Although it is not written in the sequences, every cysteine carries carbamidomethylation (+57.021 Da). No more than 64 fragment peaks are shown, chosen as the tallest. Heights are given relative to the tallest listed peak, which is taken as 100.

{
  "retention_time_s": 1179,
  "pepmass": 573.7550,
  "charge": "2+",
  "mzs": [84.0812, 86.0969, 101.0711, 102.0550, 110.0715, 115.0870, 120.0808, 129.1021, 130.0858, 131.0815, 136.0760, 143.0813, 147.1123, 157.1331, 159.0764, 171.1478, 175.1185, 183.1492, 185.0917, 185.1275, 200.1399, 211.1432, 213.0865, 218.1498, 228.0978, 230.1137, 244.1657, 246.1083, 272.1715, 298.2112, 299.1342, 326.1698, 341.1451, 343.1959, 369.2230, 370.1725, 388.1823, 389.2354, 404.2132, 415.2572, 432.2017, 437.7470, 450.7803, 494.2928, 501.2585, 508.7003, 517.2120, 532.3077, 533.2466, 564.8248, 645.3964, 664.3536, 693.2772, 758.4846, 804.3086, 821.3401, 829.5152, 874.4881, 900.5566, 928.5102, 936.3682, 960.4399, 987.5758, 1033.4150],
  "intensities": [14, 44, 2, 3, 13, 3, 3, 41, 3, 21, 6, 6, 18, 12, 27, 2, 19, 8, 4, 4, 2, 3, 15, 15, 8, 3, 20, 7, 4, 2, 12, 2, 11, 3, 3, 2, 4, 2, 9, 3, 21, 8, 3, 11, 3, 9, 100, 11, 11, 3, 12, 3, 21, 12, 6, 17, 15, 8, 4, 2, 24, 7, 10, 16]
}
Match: IPDQCTPCR
Posterior probability: 0.99
Modified residues: only the fixed ones | Chemical formula: C45H75N15O16S2 | Calculated mass: 1145.4958 Da | Intensity explained: 46% | Bond coverage: 7 of 8 | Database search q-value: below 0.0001 | Measured neutral mass: 1145.495 Da | Residues the ladder does not order: P7-C8
Annotation:
- immonium L/I, 86.0969
- immonium Q, 101.0711
- y1, 175.1185
- a2, 183.1492
- int. PD-CO, 185.0917
- b2, 211.1432
- int. PD, 213.0865
- b3, 326.1698
- int. PDQ, 341.1451
- y3, 432.2017
- y8-NH3++, 508.7003
- y8++, 517.2120
- y4, 533.2466
- y5, 693.2772
- y6-NH3, 804.3086
- y6, 821.3401
- y7, 936.3682
- y8, 1033.4150
Probably mixed in: SASAALIKGEAK (2+), giving y1 147.1123, b2 159.0764, y2 218.1498, b3 246.1083, b5 388.1823, y4 404.2132, y5 532.3077, y8 829.5152, b10 928.5102, y10 987.5758

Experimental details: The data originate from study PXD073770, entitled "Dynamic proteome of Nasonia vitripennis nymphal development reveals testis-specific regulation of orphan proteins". Sampled organism(s): Nasonia vitripennis. The protease here was trypsin. Mass spectrometer used: Q Exactive HF.